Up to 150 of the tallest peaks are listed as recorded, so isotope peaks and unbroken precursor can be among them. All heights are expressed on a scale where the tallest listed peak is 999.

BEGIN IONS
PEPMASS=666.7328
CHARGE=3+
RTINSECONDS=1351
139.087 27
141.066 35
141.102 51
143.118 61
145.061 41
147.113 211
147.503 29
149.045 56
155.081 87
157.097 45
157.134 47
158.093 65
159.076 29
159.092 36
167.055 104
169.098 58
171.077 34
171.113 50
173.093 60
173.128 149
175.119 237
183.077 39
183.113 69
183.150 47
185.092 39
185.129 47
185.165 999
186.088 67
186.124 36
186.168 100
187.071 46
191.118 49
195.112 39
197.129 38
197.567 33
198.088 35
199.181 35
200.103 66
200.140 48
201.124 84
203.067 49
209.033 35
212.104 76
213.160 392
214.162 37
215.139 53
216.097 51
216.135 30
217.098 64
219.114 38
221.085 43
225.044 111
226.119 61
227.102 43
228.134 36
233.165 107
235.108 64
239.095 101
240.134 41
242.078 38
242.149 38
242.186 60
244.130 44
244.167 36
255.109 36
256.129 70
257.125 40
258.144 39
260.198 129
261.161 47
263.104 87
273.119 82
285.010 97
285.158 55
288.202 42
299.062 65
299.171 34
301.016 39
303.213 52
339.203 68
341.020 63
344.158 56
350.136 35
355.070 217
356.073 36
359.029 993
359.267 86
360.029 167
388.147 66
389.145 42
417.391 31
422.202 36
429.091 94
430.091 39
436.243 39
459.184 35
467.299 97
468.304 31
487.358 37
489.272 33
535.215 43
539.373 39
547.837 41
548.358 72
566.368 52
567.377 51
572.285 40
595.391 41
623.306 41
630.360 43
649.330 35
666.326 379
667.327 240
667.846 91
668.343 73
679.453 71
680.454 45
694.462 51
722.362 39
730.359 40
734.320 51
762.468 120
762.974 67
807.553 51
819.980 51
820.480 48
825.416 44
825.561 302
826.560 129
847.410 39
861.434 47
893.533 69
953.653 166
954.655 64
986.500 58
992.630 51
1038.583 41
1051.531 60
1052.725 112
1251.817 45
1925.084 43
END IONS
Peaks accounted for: 147.113 (y1 +K), 260.198 (y2 +L), 359.267 (y3 +V), 487.358 (y4 +K), 825.561 (y8), 953.653 (y9 +K), 1052.725 (y10 +V), 1251.817 (y12 +AQ), 762.468 (y15(2+) +SGQ), 819.980 (y16(2+) +D), 213.160 (b2 +VL), 242.186 (y2-18), 185.165 (a2), 226.119 (int(PAG)), 242.149 (int(AGL)), 255.109 (int(SGQ-18)), 257.125 (int(GQA)), 273.119 (int(SGQ)), 299.171 (int(AQV)), 339.203 (int(PAGL)), 344.158 (int(SGQA)), 350.136 (int(FDS)), 388.147 (int(DSGQ)), 467.299 (int(PAGLK)), 566.368 (int(PAGLKV)), 186.168 (a2 13C), 214.162 (b2 13C), 468.304 (int(PAGLK) 13C), 762.974 (y15(2+) 13C), 820.480 (y16(2+) 13C), 826.560 (y8 13C), 954.655 (y9 13C)
Likeliest peptide: VLFDSGQAQVKPAGLKVLK - 99%
Calculated mass: 1997.1673 Da | Precursor error: +4.6 ppm | Protein match: OmpA-like domain-containing protein (NITMOv2_2507, A0A0K2GD97) | Position in protein: 390-408

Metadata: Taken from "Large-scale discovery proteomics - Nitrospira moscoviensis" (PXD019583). Source organism: Nitrospira moscoviensis. Sample conditions: strain: M-1; genome: NZ_CP011801.1; material: cells; medium: NOB mineral salts medium with nitrite; setting: membrane bioreactor, steady state; extract: membrane protein fraction (DDM solubilised). enzyme=trypsin. Mass spectrometer used: Q Exactive.